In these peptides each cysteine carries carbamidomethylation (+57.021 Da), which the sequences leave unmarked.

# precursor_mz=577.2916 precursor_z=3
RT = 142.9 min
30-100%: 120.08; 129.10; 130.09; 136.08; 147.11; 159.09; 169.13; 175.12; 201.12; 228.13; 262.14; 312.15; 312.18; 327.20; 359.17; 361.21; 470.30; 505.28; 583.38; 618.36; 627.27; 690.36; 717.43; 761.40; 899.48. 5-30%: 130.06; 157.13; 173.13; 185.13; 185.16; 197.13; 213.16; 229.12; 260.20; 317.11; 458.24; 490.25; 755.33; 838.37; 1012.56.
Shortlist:
1. PVDWEQTLASLEVDK (confident)
Chemical formula: C77H120N18O27 | Calculated monoisotopic mass: 1728.8570 Da | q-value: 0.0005 | Protein: Deoxyribodipyrimidine photo-lyase (cpdp, A0A671ULS9) | Position in protein: 288-302 | Taxon: Sparus aurata
Peaks accounted for: y1 +K at 147.11 | y2 +D at 262.14 | y3 +V at 361.21 | y4 +E at 490.25 | y6 +SL at 690.36 | y7 +A at 761.40 | b2 +PV at 197.13 | b3 +D at 312.15 | b5 +WE at 627.27 | b6 +Q at 755.33 | y1-H2O at 129.10 | y1-NH3 at 130.09 | b7-H2O at 838.37 | a2 at 169.13 | immonium W at 159.09

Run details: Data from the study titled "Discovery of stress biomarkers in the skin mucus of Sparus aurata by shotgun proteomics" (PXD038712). Taxon: Sparus aurata. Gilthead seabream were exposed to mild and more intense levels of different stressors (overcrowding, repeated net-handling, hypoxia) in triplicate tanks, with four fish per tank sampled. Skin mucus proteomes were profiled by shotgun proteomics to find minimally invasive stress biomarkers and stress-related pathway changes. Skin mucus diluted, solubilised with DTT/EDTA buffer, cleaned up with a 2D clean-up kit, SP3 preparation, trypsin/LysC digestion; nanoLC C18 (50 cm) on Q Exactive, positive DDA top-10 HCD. Experimental condition: material: skin mucus; treatment: hypoxia. The enzyme used for digestion was trypsin. Instrument used: Q Exactive.